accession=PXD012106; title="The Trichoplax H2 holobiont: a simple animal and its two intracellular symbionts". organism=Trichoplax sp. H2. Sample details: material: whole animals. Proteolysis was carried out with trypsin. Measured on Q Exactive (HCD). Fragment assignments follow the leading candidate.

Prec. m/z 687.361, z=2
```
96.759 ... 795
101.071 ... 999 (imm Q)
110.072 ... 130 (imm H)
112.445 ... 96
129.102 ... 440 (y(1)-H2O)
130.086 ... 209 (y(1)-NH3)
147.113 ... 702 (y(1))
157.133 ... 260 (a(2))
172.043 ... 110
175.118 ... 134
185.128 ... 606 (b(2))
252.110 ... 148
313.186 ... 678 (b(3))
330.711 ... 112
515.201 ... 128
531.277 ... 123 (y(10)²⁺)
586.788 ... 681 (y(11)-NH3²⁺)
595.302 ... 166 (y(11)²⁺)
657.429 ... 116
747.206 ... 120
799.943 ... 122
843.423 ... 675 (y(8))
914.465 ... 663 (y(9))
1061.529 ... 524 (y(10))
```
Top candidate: LAQFAGTHQSSVK (prob. 90%)
Mods: none; Formula: C60H96N18O19; Observed mass: 1372.707 Da; Order not fixed by the main ion series: L1-A2, G6-V12